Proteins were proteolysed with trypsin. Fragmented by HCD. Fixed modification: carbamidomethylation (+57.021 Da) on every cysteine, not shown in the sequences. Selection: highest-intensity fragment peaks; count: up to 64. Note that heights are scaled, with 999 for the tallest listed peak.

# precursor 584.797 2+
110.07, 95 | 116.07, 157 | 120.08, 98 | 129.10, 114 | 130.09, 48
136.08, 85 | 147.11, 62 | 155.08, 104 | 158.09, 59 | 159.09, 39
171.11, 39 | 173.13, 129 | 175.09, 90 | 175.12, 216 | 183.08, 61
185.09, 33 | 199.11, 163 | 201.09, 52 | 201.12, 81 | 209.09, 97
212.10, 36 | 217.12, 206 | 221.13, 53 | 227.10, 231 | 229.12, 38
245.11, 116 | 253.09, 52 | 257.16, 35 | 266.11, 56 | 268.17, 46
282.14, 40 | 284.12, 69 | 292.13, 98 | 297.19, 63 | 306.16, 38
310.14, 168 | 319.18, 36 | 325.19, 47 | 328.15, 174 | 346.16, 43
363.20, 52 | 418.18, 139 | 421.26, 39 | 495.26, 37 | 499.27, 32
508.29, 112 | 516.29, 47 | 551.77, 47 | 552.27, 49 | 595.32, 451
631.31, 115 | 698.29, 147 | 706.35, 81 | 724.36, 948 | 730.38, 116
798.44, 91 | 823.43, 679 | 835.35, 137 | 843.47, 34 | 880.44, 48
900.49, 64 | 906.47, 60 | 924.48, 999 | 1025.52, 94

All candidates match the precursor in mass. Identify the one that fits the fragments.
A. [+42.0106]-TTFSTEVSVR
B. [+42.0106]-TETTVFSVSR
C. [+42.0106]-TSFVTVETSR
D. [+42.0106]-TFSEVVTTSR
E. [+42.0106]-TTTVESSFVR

[+42.0106]-TTTVESSFVR, option E. Matching b and y ions: 4 for A, 3 for B, 3 for C, 3 for D and 10 for E.

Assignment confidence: very high
Peaks accounted for: a_1 at 116.07, imm F at 120.08, y_1-NH3 at 158.09, TV-CO internal at 173.13, y_1 at 175.12, TV internal at 201.12, a_2 at 217.12, b_2-H2O at 227.10, VE internal at 229.12, b_2 at 245.11, y_2-NH3 at 257.16, b_3-H2O at 328.15, b_3 at 346.16, y_3 at 421.26, y_4 at 508.29, y_5 at 595.32, y_6-H2O at 706.35, y_6 at 724.36, y_7 at 823.43, y_8-H2O at 906.47, y_8 at 924.48, y_9 at 1025.52